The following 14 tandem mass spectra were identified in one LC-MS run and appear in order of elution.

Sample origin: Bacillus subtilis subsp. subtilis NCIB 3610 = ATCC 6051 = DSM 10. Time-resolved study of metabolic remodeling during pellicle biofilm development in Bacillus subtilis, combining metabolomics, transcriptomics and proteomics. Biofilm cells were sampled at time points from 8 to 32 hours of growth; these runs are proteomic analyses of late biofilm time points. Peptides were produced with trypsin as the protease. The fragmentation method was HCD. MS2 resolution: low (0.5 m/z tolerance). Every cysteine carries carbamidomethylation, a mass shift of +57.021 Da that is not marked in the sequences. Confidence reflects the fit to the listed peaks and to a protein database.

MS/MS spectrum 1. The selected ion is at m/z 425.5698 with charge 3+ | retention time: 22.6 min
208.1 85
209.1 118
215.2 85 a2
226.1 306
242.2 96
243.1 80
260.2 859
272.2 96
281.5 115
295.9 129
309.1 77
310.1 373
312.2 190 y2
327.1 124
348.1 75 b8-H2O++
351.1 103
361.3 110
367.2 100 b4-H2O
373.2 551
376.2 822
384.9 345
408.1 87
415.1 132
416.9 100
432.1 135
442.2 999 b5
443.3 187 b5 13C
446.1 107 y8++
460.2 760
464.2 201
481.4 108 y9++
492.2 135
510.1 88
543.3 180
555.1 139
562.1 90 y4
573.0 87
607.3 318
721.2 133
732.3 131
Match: LEAAGATVHLHR
Match confidence: very high
Formula: C55H91N19O16; Monoisotopic mass: 1273.6891 Da; Cleavages seen: 5 of 11; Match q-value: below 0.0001; Species: Bacillus subtilis

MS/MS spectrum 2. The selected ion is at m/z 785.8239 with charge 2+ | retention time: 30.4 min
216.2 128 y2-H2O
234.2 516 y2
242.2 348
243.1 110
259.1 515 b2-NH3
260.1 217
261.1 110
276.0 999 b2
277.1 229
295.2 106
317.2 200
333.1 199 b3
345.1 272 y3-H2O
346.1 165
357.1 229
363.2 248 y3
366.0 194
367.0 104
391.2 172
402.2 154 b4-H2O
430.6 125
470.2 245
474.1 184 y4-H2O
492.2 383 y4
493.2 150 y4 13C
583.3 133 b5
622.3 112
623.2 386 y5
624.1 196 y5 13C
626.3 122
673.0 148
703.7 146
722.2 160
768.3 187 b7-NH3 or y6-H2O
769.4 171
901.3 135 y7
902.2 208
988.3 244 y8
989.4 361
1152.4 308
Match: FQGSYSDYMEESK
Match confidence: very high
Formula: C68H95N15O26S; Monoisotopic mass: 1569.6293 Da; Cleavages seen: 8 of 12; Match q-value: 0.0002; Species: Bacillus subtilis

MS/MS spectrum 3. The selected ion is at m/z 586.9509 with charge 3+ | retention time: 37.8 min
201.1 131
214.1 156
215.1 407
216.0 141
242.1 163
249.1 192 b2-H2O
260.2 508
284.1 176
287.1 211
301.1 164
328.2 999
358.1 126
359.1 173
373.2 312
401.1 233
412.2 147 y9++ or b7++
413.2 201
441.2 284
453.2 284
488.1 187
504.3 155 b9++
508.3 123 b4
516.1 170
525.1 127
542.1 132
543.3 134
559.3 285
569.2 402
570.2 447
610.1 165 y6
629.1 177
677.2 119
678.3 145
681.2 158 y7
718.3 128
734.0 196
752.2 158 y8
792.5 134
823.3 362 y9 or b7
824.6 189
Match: HEQLEADIAAAGSDFGK
Match confidence: high
Formula: C75H115N21O28; Monoisotopic mass: 1757.8220 Da; Cleavages seen: 4 of 16; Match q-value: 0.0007; Species: Bacillus subtilis

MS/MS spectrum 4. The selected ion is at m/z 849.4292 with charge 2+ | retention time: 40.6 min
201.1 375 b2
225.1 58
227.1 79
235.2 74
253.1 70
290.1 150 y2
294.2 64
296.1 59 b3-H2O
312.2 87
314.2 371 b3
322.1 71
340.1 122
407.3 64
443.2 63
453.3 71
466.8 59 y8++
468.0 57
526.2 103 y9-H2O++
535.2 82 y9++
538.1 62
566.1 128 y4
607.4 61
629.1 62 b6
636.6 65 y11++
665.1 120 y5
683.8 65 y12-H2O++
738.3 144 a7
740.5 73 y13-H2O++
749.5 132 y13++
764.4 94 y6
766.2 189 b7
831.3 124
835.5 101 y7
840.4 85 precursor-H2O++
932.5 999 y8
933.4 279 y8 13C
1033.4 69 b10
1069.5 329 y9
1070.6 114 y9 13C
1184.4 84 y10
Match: AELLSDHPAVVFEDR
Match confidence: very high
Formula: C75H116N20O25; Monoisotopic mass: 1696.8420 Da; Cleavages seen: 11 of 14; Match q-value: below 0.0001; Species: Bacillus subtilis

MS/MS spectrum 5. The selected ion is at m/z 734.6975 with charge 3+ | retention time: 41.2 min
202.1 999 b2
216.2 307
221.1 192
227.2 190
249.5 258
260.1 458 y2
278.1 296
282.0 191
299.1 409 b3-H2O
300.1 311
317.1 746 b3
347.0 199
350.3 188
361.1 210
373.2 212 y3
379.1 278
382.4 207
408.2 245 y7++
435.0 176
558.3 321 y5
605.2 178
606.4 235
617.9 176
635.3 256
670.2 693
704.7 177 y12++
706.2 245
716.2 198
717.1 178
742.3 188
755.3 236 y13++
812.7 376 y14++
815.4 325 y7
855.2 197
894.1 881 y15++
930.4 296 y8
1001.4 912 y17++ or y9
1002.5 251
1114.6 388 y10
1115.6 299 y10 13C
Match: NSDVYNTMYIADKEGQIIK
Match confidence: very high
Formula: C96H152N24O33S; Monoisotopic mass: 2201.0674 Da; Cleavages seen: 12 of 18; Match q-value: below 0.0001; Species: Bacillus subtilis

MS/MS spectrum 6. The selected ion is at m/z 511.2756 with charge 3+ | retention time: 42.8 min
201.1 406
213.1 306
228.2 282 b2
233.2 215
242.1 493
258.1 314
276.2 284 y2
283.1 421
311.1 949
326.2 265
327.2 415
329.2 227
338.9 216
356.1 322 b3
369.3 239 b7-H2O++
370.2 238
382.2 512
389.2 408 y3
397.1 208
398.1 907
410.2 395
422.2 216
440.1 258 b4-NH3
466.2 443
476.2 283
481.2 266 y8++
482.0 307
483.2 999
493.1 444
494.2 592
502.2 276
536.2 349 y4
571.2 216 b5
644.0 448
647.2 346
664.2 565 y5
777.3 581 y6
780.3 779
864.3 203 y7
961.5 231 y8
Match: NLQTNPSIQFLEK
Match confidence: very high
Formula: C68H110N18O22; Monoisotopic mass: 1530.8042 Da; Cleavages seen: 9 of 12; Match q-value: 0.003; Species: Bacillus subtilis

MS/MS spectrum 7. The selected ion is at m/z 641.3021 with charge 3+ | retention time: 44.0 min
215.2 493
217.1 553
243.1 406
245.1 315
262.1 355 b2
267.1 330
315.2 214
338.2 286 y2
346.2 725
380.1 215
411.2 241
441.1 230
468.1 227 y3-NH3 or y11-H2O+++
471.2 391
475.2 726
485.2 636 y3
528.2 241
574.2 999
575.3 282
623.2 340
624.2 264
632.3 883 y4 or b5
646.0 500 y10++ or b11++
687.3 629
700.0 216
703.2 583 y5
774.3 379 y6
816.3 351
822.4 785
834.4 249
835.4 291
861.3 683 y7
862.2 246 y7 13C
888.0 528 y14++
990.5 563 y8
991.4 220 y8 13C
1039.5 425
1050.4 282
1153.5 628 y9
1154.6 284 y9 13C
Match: FNQLEHYESAAFFYR
Match confidence: very high
Formula: C91H120N22O25; Monoisotopic mass: 1920.8795 Da; Cleavages seen: 9 of 14; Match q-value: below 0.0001; Species: Bacillus subtilis

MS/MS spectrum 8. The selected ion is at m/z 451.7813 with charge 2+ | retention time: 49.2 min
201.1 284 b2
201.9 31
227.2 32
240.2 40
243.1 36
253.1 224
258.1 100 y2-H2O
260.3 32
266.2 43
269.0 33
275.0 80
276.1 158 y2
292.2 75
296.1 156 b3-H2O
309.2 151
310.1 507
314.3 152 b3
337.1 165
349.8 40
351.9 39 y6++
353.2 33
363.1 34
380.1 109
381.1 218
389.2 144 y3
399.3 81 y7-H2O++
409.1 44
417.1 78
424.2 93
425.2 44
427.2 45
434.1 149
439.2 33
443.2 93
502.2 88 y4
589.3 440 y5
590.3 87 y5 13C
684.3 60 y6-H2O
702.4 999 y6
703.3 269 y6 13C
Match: SLLSLIEK
Match confidence: very high
Formula: C41H75N9O13; Monoisotopic mass: 901.5484 Da; Cleavages seen: 5 of 7; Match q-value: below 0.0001; Species: Bacillus subtilis

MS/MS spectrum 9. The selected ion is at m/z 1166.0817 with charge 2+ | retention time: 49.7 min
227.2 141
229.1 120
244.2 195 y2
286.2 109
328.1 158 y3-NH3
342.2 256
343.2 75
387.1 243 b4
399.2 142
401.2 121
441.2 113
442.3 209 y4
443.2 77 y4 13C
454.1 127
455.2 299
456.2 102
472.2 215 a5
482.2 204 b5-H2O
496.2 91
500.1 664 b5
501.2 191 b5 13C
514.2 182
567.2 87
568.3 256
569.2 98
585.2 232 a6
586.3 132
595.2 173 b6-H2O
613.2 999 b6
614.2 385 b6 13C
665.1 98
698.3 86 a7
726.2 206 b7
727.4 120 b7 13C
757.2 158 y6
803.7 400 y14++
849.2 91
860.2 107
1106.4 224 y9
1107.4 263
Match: GDVDLLIPSSVEPHDWEPTPK
Match confidence: high
Formula: C105H159N25O35; Monoisotopic mass: 2330.1430 Da; Cleavages seen: 8 of 20; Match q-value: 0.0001; Species: Bacillus subtilis

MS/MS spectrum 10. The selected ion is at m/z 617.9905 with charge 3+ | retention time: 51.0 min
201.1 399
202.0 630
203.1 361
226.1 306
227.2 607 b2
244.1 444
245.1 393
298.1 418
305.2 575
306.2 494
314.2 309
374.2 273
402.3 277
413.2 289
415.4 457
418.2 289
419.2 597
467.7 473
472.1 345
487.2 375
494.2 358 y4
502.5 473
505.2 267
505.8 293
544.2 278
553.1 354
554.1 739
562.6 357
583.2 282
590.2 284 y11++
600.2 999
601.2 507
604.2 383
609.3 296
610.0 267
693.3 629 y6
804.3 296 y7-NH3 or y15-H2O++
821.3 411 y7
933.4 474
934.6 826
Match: LLESVMAGTEQAQSFLK
Match confidence: high
Formula: C81H134N20O27S; Monoisotopic mass: 1850.9448 Da; Cleavages seen: 5 of 16; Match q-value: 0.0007; Species: Bacillus subtilis

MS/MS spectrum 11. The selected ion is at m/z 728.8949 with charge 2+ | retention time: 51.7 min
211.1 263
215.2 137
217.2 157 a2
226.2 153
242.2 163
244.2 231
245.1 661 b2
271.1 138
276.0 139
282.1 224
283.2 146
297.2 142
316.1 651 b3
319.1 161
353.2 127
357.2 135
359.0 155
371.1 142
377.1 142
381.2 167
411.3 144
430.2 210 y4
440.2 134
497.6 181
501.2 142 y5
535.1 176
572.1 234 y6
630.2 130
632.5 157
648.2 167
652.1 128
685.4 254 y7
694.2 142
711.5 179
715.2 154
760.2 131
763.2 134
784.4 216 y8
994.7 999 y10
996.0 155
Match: DEAFPIVLAAPTGR
Match confidence: very high
Formula: C66H105N17O20; Monoisotopic mass: 1455.7722 Da; Cleavages seen: 8 of 13; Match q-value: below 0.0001; Species: Bacillus subtilis

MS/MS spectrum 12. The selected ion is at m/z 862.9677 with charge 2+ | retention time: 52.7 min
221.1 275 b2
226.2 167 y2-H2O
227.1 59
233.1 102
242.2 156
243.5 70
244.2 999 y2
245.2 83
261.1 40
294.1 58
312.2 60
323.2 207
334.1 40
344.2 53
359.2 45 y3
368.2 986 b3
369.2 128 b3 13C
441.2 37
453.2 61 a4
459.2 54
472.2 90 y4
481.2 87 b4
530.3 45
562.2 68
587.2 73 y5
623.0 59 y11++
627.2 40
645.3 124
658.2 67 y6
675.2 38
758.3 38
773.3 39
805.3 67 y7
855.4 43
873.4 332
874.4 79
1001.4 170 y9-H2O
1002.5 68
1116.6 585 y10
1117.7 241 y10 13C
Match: GYFIKPTIFADLDPK
Match confidence: very high
Formula: C84H125N17O22; Monoisotopic mass: 1723.9185 Da; Cleavages seen: 10 of 14; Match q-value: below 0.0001; Species: Bacillus subtilis

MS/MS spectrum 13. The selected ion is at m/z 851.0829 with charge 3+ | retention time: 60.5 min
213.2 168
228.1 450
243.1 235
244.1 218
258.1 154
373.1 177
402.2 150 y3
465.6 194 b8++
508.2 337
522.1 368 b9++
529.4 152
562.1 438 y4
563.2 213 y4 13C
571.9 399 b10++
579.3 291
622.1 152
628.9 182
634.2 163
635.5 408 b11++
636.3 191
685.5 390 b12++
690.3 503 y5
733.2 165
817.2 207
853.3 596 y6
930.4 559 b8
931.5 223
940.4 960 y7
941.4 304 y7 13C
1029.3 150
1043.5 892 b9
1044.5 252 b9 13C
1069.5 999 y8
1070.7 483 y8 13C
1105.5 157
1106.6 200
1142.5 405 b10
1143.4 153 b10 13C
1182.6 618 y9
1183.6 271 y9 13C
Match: ISDDHTFNIVQVLESYQCNIR
Match confidence: very high
Formula: C110H171N31O37S; Monoisotopic mass: 2550.2173 Da; Cleavages seen: 11 of 20; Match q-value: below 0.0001; Species: Bacillus subtilis

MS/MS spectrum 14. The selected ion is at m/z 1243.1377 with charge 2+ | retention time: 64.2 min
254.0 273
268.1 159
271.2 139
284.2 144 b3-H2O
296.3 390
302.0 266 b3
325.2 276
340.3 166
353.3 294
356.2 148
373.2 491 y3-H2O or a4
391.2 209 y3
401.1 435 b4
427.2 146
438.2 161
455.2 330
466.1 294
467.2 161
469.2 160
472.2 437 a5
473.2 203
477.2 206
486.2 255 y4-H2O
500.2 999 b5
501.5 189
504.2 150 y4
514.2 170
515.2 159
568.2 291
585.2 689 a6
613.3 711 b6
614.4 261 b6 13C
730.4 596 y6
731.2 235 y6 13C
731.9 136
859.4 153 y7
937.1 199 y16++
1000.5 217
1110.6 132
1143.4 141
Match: FGPVVLPAMANQTNWEPELLMK
Match confidence: high
Formula: C114H177N27O31S2; Monoisotopic mass: 2484.2545 Da; Cleavages seen: 8 of 21; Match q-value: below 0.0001; Species: Bacillus subtilis